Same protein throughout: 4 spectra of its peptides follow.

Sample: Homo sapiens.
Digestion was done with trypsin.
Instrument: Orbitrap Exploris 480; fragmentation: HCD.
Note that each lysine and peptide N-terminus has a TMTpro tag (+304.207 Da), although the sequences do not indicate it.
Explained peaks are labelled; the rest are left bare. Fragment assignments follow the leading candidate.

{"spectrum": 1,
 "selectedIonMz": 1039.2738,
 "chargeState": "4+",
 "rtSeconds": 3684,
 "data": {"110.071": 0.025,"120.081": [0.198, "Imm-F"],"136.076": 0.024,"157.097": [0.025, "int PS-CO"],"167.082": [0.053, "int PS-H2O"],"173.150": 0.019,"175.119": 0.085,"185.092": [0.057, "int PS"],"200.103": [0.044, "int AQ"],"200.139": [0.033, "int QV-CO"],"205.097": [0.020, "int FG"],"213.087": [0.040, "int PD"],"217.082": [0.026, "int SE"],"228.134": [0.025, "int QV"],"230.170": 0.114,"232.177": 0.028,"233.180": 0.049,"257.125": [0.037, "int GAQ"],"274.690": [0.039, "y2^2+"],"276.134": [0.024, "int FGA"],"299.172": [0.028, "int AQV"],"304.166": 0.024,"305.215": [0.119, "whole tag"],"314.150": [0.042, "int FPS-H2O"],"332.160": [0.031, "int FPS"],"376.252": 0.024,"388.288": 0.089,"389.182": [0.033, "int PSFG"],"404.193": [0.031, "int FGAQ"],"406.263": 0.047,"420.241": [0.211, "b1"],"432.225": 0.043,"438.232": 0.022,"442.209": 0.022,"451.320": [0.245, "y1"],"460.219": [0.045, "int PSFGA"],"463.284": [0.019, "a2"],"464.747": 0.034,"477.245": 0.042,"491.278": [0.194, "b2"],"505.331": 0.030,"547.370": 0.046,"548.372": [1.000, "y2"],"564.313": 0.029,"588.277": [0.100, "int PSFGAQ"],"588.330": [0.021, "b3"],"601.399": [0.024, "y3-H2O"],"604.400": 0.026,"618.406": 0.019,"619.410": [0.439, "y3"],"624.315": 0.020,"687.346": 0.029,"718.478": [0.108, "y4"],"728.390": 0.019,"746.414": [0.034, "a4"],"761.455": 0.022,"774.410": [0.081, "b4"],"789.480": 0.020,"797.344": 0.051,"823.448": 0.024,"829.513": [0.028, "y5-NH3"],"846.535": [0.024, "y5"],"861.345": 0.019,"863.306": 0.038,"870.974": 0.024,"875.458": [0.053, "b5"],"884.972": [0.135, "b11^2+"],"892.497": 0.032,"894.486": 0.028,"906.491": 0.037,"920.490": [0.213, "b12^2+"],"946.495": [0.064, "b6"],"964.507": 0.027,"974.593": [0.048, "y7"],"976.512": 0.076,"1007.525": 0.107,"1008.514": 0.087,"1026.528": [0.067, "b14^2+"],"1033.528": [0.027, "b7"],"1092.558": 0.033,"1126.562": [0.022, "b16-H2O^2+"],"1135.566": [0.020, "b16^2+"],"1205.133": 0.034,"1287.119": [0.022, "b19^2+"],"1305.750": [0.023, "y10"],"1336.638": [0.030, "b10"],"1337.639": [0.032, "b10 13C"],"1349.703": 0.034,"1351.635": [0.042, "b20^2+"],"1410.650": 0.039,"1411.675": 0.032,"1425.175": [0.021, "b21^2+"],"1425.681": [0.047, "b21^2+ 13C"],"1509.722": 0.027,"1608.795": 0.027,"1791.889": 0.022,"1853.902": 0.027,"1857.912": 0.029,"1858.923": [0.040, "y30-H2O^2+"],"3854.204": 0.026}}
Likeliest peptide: DAPWTASSSEKAPDMSSSEEFPSFGAQVAPK
Assignment confidence: near certain

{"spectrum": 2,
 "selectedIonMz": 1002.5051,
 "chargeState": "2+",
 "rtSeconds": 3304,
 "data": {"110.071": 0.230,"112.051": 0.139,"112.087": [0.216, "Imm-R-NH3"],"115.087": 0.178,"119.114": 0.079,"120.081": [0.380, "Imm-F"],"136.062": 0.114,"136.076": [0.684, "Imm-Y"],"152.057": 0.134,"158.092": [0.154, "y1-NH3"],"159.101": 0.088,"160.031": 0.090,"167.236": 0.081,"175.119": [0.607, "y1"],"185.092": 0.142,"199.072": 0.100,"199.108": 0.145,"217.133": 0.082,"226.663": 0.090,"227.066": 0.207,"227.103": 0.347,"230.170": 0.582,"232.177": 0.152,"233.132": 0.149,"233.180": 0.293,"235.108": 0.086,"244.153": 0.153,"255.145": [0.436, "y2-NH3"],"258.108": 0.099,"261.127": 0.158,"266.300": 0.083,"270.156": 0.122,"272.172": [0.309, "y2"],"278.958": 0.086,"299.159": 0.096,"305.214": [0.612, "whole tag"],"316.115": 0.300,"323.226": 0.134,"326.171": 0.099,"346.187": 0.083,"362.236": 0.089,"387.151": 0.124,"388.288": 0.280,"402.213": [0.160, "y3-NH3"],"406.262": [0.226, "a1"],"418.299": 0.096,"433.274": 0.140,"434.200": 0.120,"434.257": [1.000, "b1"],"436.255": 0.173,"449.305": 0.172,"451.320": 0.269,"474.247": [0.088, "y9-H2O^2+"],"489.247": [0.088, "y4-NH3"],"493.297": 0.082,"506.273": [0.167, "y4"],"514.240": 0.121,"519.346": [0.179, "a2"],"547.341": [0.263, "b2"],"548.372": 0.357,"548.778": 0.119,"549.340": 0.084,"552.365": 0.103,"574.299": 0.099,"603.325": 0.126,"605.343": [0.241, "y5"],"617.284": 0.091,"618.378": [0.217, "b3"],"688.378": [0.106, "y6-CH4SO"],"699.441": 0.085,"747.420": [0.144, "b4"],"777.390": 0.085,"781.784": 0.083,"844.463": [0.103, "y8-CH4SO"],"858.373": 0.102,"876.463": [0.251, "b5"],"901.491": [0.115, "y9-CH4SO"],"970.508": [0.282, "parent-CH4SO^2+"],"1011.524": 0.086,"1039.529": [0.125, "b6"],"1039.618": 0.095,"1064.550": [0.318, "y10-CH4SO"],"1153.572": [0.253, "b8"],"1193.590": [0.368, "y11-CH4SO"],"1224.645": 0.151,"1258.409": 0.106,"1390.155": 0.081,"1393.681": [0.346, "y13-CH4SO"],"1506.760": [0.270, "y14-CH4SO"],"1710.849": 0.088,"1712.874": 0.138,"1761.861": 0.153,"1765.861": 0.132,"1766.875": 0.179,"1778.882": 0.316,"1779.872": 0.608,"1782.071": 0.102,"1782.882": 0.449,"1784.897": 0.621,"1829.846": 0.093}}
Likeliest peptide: EIAEEYGGVM(+15.99)VSFPR
Assignment confidence: near certain

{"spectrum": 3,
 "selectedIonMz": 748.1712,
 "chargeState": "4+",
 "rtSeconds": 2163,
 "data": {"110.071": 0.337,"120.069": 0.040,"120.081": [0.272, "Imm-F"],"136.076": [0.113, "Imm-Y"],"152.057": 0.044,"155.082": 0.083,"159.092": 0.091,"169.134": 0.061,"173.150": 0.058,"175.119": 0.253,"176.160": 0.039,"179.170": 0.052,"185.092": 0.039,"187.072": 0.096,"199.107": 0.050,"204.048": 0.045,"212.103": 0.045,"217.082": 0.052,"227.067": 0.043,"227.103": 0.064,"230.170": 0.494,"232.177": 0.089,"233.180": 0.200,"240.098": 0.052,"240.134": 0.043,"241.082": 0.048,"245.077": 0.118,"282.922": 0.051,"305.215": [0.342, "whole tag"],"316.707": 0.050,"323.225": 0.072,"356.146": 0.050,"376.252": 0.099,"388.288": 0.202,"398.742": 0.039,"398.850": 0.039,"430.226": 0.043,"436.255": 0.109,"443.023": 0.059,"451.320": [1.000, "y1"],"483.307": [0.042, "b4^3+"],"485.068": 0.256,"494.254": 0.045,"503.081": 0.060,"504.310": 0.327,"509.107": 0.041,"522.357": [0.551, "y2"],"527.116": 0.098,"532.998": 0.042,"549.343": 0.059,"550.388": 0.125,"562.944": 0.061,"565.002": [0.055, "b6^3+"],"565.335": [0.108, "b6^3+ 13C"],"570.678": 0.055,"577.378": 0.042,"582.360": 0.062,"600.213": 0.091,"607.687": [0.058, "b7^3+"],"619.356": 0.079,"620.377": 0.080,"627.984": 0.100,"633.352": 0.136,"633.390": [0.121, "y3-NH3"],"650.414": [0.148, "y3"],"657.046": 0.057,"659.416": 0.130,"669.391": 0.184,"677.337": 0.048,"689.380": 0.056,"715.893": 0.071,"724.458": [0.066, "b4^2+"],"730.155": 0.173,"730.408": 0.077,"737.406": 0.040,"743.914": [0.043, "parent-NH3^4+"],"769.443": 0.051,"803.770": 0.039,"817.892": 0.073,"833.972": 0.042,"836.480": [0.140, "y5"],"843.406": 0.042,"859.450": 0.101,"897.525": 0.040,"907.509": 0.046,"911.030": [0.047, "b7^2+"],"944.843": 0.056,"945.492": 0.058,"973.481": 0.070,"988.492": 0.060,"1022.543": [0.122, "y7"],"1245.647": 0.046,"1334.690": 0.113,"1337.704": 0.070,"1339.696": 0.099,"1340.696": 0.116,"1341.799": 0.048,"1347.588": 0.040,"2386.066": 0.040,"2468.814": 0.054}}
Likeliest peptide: KYKDMNQFGEGEQAK
Assignment confidence: near certain

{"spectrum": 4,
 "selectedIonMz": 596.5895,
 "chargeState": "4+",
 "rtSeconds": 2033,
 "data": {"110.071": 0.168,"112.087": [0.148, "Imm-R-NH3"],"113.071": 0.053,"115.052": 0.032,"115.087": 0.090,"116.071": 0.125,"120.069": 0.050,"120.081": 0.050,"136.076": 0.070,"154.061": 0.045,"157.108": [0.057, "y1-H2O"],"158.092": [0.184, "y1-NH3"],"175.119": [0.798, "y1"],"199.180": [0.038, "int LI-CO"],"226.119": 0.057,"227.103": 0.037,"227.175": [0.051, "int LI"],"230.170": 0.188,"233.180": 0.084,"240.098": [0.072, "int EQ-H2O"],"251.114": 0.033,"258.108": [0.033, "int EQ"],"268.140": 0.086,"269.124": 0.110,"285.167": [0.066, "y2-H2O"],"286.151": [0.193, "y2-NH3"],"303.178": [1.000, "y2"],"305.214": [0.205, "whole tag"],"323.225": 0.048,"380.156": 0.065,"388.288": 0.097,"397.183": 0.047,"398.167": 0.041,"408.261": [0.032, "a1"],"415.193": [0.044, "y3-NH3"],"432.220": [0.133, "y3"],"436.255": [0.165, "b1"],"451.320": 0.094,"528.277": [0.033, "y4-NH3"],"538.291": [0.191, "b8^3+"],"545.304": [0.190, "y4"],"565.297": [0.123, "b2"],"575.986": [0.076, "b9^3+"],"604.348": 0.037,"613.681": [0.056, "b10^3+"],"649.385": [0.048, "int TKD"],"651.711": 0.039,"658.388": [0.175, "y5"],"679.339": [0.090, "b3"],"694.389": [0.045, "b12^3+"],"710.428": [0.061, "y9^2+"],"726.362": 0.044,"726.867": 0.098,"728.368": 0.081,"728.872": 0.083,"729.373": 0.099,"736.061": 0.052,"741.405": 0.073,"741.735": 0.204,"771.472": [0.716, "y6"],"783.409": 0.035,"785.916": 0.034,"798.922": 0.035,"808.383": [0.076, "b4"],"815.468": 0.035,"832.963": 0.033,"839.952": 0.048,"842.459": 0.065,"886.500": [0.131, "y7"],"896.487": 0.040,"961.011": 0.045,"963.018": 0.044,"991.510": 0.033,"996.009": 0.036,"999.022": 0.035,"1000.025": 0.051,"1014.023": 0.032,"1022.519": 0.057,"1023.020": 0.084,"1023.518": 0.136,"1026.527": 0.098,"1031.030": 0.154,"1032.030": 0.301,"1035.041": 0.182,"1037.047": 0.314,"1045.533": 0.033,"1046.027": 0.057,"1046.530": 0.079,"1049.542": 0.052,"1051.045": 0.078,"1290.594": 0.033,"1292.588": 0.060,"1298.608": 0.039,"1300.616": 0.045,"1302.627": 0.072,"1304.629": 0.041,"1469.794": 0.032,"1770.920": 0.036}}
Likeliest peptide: MENERTKDLIIEQR
Assignment confidence: near certain

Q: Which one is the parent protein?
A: Vigilin (HDLBP, Q00341).

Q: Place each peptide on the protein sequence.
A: KYKDMNQFGEGEQAK (88-102), MENERTKDLIIEQR (504-517), EIAEEYGGVMVSFPR (825-839), DAPWTASSSEKAPDMSSSEEFPSFGAQVAPK (1230-1260).

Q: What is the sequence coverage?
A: The peptides include 75 of the 1268 residues of the protein (6%).